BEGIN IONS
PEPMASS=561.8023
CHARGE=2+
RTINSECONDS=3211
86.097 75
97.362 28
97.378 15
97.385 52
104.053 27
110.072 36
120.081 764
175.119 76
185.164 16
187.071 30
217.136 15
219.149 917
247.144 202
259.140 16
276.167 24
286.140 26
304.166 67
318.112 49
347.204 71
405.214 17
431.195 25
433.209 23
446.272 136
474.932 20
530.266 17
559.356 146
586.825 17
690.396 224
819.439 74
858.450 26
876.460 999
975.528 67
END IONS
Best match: FVGEMIVATR
ID confidence: high
Alternative assignments: none in contention
Chemical formula: C50H83N13O14S
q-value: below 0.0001
Organism: Paracoccus denitrificans
Precursor neutral mass: 1121.590 Da
Residues whose order the peaks leave open: none
Peak labels: 86.097 -> imm(L/I); 104.053 -> imm(M); 120.081 -> imm(F); 175.119 -> y1; 187.071 -> internal GE; 219.149 -> a2; 247.144 -> b2; 259.140 -> y2-NH3; 276.167 -> y2; 286.140 -> internal VGE; 304.166 -> b3; 318.112 -> internal GEM; 347.204 -> y3; 405.214 -> a4; 431.195 -> internal GEMI; 433.209 -> b4; 446.272 -> y4; 559.356 -> y5; 690.396 -> y6; 819.439 -> y7; 858.450 -> y8-H2O; 876.460 -> y8; 975.528 -> y9

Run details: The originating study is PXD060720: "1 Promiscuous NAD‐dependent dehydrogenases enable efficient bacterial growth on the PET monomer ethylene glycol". Species sampled: Paracoccus denitrificans SD1. Sample conditions: material: cells. Digested with trypsin. The fragmentation method was HCD, and the measurements were made on Orbitrap Exploris 480.